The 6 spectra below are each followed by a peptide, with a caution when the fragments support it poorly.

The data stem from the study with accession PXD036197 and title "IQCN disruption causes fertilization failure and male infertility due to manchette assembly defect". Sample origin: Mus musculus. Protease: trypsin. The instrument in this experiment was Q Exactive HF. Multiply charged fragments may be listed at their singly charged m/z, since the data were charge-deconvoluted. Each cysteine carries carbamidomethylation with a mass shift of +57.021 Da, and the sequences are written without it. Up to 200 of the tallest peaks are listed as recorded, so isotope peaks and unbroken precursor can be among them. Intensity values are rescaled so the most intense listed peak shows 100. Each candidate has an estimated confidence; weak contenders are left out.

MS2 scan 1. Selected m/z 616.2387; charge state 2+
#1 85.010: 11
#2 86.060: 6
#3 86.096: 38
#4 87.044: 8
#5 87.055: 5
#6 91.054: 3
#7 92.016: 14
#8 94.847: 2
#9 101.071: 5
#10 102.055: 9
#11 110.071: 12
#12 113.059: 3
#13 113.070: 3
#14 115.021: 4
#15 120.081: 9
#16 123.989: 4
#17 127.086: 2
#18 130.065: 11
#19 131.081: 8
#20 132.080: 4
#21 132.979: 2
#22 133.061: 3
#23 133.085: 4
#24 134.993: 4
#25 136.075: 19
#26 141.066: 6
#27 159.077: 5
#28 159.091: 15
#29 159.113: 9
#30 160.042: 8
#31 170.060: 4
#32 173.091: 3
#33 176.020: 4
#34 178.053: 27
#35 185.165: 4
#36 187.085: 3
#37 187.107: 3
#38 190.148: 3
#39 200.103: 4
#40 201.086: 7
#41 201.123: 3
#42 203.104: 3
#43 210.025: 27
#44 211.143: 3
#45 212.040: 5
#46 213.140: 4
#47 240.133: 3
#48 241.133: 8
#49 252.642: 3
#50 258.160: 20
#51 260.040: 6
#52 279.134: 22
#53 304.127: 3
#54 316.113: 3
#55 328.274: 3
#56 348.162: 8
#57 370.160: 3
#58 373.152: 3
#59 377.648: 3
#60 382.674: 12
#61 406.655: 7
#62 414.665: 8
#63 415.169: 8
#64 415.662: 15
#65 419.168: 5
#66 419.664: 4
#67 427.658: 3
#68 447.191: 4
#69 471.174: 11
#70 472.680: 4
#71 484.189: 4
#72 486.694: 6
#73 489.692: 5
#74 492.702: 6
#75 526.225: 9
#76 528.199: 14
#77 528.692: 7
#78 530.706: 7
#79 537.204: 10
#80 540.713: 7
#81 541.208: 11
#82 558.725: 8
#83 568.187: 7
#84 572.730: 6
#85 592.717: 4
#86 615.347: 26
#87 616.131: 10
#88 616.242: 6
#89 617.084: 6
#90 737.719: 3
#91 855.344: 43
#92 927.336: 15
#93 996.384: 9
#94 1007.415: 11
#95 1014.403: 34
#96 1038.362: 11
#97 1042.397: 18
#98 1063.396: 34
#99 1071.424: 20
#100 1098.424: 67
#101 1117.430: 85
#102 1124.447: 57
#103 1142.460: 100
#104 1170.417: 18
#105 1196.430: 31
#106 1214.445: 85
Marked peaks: none made
Matches: no confident match
Observed mass: 1230.463 Da

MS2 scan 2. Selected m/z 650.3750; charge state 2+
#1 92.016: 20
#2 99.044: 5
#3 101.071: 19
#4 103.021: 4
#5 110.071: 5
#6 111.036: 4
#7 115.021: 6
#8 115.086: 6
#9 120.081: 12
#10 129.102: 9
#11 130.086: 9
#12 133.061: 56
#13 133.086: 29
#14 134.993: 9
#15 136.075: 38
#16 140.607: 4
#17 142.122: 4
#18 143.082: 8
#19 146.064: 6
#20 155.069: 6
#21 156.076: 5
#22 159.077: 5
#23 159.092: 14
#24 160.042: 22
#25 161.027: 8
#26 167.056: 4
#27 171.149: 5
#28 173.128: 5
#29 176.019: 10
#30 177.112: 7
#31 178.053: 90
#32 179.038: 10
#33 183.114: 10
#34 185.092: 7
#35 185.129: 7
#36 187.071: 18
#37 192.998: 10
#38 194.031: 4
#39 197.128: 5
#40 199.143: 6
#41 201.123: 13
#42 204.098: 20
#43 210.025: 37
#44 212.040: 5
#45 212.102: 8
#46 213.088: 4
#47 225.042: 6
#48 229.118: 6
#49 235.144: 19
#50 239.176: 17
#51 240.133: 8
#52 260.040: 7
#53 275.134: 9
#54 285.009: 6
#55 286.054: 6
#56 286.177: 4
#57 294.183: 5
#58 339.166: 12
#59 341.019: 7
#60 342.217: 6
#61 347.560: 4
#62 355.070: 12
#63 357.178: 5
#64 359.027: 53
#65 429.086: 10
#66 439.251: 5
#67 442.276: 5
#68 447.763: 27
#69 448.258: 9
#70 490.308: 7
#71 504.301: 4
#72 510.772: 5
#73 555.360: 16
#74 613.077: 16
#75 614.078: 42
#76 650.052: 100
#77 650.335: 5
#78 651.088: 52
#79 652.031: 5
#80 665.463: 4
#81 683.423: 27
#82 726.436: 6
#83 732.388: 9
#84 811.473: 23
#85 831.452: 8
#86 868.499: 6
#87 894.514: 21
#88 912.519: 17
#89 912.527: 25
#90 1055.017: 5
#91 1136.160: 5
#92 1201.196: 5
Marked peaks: none made
Matches: unassigned
Observed mass: 1298.735 Da

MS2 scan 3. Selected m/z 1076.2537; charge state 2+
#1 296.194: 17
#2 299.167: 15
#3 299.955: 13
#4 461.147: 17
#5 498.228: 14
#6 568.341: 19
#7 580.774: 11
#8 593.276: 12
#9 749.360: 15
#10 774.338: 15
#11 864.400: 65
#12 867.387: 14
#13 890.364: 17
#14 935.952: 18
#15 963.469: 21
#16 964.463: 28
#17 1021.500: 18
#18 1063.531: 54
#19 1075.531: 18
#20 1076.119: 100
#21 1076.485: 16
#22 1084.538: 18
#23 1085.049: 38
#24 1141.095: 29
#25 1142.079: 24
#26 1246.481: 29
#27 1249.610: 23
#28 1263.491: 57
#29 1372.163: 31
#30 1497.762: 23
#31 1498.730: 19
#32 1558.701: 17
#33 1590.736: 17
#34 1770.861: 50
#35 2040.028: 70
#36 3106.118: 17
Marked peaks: none made
Matches: no reliable match
Observed mass: 2150.493 Da

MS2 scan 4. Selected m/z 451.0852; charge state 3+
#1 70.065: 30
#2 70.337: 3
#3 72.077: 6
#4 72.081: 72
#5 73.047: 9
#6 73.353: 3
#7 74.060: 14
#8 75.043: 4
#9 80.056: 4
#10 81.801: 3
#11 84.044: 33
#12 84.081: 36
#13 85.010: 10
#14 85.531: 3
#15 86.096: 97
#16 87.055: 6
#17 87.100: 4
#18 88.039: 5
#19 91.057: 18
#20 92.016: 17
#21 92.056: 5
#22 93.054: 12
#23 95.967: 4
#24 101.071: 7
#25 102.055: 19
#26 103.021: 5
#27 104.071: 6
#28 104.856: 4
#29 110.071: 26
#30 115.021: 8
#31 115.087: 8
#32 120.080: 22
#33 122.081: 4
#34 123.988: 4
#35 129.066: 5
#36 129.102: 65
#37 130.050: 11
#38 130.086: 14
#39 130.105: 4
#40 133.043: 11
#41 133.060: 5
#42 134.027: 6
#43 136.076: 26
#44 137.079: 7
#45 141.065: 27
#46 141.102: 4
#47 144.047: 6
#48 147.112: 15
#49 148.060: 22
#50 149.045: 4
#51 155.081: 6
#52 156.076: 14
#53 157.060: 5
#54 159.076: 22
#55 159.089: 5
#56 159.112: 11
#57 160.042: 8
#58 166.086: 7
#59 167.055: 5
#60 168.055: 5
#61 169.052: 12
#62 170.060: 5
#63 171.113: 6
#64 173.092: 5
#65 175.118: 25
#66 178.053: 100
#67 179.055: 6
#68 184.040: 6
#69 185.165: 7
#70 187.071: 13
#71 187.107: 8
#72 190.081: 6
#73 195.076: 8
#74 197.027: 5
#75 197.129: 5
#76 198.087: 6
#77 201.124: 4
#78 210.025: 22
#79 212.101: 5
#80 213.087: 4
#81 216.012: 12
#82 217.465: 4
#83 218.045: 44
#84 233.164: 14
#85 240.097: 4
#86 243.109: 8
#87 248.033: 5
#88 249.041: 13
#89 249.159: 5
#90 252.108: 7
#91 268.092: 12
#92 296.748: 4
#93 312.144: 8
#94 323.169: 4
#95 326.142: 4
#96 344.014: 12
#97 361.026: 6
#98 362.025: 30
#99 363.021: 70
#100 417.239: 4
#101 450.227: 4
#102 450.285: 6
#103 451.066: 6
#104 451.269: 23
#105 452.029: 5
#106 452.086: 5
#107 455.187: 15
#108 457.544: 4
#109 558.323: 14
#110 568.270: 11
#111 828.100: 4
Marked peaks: none made
Matches: not identified
Observed mass: 1350.234 Da

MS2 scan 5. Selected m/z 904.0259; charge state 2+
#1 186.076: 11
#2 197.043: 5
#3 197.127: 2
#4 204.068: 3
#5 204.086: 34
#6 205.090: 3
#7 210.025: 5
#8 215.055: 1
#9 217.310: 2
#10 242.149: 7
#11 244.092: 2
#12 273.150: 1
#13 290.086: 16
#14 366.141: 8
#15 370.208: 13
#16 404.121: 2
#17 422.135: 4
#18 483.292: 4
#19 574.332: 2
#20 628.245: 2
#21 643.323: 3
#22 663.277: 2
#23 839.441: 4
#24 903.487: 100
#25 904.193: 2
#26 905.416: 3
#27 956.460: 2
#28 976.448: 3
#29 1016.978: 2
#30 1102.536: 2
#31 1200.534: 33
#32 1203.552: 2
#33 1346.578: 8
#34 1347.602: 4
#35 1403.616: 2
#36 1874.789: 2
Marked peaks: none made
Matches: unknown
Observed mass: 1806.037 Da

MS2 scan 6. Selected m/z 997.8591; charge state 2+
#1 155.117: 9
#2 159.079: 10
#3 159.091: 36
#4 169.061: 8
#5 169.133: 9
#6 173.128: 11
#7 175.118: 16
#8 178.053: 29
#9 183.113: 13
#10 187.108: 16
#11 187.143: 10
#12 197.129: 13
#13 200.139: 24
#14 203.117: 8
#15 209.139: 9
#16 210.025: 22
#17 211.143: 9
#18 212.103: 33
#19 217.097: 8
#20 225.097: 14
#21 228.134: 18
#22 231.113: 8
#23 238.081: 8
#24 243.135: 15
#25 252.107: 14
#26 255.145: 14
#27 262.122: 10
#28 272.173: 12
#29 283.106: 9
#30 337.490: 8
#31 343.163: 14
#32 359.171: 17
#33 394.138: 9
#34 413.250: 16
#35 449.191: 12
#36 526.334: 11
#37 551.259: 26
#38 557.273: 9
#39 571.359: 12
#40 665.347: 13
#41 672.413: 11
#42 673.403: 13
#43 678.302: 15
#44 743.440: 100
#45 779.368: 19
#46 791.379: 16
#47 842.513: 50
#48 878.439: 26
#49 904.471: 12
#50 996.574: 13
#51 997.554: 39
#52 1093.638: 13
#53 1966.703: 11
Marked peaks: none made
Matches: none found
Observed mass: 1993.704 Da